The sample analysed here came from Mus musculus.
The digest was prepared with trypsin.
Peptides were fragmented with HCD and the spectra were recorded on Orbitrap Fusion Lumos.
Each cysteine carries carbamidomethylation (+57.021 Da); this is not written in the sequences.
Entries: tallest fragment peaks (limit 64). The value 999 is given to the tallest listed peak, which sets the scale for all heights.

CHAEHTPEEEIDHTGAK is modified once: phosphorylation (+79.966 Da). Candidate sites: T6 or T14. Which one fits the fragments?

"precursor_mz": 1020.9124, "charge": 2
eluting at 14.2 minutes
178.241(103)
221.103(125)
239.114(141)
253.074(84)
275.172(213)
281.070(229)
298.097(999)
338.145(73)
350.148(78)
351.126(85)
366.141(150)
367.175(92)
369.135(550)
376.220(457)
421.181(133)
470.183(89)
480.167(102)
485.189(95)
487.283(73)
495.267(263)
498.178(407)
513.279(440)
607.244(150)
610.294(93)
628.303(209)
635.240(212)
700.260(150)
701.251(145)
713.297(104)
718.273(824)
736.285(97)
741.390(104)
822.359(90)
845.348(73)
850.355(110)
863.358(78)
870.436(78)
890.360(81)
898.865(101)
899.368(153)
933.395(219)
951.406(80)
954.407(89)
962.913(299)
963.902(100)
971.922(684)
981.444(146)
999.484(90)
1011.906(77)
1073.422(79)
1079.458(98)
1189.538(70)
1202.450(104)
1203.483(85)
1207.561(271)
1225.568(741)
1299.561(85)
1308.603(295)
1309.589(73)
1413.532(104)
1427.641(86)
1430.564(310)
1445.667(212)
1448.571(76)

A fit to y4 at 376.220, y5 at 513.279 and y11 at 1225.568 is obtained with T6 and not with T14. CHAEHT(+79.97)PEEEIDHTGAK, with T6 as the site.

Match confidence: 0.99
Ion assignments: HT-H2O internal = 221.103; HT internal = 239.114; y3 = 275.172; b2 = 298.097; HAE internal = 338.145; b3-H2O = 351.126; HTGA internal = 367.175; b3 = 369.135; y4 = 376.220; a4 = 470.183; b4-H2O = 480.167; PEEE internal = 485.189; y5-H2O = 495.267; b4 = 498.178; y5 = 513.279; a5 = 607.244; y6-H2O = 610.294; y6 = 628.303; b5 = 635.240; PEEEID internal = 713.297; b6-H3PO4 = 718.273; y7 = 741.390; b15-H3PO4 2+ = 863.358; y8 = 870.436; b16-H3PO4 2+ = 898.865; b16-H3PO4 2+ iso1 = 899.368; precursor-H3PO4 2+ = 971.922; y9 = 999.484; precursor-H2O 2+ = 1011.906; b9-H3PO4 = 1073.422; b10-H3PO4 = 1202.450; y11-H2O = 1207.561; y11 = 1225.568; y12-H3PO4 = 1308.603; b12-H3PO4 = 1430.564; y13-H3PO4 = 1445.667